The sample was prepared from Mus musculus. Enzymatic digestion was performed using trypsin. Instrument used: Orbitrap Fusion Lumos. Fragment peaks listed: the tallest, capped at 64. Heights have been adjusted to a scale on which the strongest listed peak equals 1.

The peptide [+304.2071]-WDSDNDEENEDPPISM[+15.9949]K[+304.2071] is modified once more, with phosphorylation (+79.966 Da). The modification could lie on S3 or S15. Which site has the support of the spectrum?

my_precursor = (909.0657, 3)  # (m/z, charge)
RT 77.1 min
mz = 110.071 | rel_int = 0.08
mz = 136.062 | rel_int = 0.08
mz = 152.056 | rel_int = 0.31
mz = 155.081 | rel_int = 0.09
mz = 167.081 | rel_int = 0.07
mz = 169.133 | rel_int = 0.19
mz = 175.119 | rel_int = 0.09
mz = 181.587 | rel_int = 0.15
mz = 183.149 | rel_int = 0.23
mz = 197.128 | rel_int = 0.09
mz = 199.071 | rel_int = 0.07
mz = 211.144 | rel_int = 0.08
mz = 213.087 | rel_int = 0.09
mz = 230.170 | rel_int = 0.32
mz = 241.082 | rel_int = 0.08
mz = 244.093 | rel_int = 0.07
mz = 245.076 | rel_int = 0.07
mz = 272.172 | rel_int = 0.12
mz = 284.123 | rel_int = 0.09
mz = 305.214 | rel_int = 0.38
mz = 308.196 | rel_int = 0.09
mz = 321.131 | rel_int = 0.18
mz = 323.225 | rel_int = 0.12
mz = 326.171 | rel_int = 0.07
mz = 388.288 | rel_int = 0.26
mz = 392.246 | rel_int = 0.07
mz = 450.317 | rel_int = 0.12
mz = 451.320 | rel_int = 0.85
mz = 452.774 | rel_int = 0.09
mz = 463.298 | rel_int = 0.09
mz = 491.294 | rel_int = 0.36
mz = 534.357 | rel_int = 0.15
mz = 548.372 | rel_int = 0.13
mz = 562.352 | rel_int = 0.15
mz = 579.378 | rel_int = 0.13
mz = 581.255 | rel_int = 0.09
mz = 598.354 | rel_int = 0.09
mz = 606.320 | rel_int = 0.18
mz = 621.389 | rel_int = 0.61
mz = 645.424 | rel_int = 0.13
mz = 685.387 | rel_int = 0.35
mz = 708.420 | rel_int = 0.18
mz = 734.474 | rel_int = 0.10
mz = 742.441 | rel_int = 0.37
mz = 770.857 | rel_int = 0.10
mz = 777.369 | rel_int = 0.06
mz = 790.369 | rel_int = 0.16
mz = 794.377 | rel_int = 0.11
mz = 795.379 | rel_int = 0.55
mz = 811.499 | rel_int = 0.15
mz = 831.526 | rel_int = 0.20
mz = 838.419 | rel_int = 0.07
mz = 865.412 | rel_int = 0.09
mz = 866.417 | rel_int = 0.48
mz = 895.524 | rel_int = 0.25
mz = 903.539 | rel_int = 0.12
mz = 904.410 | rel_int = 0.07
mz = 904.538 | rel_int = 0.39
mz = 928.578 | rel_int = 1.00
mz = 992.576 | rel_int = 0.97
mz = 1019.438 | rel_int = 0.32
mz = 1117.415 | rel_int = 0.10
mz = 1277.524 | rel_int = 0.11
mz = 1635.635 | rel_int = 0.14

Localization to S3 is in line with y3+ at 685.387, y5+ at 895.524 and y6+ at 992.576; localization to S15 is not. The peptide is [+304.2071]-WDS[+79.9663]DNDEENEDPPISM[+15.9949]K[+304.2071]; the site is S3.

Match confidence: almost certain, 99%
Peak labels: 451.320 [y1+ +K[+304.2071]], 598.354 [y2+ +M[+15.9949]], 685.387 [y3+ +S], 895.524 [y5+ +PI], 992.576 [y6+ +P], 491.294 [b1+ +[+304.2071]-W], 606.320 [b2+ +D], 1117.415 [b6+], 534.357 [y2-CH4SO+], 621.389 [y3-CH4SO+], 734.474 [y4-CH4SO+], 831.526 [y5-CH4SO+], 928.578 [y6-CH4SO+], 790.369 [b4-H3PO4+], 904.410 [b5-H3PO4+], 1019.438 [b6-H3PO4+], 1277.524 [b8-H3PO4+], 1635.635 [b11-H3PO4+], 463.298 [a1+], 308.196 [int(PPI)], 305.214 [tag ion]